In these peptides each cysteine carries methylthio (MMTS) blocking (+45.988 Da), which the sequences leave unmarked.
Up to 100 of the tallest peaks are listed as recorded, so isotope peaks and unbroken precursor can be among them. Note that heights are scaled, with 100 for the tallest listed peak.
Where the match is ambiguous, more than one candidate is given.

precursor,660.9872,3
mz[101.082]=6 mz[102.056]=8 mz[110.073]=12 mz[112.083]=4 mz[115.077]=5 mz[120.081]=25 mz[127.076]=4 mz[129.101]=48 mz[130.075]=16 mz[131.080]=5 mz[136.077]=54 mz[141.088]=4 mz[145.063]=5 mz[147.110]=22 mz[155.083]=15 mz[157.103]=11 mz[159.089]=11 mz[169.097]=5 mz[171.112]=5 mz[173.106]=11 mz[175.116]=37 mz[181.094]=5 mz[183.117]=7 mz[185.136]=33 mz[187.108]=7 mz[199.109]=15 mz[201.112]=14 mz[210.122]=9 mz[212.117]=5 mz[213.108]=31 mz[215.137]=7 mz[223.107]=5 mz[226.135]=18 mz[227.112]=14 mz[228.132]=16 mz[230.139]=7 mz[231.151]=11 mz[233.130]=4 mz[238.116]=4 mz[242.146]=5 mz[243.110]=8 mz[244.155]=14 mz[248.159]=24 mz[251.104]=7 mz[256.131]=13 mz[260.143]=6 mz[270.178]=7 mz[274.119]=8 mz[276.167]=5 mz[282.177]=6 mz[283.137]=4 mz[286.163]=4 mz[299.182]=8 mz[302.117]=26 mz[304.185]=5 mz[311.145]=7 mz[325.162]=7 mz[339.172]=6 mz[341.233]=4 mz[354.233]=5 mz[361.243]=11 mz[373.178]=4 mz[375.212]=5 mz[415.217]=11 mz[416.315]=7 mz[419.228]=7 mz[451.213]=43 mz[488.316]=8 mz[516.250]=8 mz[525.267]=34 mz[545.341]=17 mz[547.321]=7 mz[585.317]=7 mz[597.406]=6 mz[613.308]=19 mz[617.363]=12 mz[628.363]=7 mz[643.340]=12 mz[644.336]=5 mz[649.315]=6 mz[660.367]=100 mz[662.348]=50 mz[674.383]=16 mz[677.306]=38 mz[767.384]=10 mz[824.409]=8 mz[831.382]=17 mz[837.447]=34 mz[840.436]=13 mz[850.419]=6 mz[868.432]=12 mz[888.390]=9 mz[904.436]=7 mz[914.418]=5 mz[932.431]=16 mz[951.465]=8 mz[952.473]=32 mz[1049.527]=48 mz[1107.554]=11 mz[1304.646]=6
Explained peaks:
y4 545.341
y5 674.383
y6 837.447
y6^2 419.228
y7 952.473
y8 1049.527
y8^2 525.267
y11 1304.646
b3 451.213
b5 677.306
b7 831.382
b8 932.431
b2-18 286.163
b5-64 613.308
b7-64 767.384
b8-64 868.432
b8-18 914.418
a5 649.315
a8 904.436
int PGT 256.131
immonium E 102.056
immonium F 120.081
immonium Y 136.077
Rank 1: RFM(ox)PEPGTPDYEELKR [0.99]
Calculated monoisotopic mass: 1979.9411 Da
Precursor mass error: -0.7 ppm
Explained intensity: 34%
Bond coverage: 8 of 15
Observed mass: 1979.940 Da

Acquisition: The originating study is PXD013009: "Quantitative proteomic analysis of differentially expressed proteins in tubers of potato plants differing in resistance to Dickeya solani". Sampled organism(s): Solanum tuberosum. The enzyme used for digestion was trypsin. Which instrument? Q Exactive.